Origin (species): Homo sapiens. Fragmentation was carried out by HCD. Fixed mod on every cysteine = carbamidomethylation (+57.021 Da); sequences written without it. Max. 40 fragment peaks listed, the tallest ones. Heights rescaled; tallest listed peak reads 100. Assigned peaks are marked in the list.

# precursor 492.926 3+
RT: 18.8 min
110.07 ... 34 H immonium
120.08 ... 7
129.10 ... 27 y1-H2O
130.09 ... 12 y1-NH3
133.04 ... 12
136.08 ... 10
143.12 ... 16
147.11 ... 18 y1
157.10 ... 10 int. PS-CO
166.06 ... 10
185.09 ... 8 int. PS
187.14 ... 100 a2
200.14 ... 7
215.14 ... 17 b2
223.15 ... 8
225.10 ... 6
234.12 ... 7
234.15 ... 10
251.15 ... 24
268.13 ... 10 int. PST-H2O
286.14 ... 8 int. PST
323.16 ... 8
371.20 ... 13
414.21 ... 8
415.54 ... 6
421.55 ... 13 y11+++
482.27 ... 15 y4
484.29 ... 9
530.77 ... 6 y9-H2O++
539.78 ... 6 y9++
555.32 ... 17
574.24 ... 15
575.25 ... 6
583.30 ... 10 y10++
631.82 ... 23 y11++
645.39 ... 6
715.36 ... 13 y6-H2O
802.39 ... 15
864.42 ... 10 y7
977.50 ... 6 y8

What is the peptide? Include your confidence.
TLPSTIMNHPTHK
Estimated confidence: 99%
Alternative assignments: -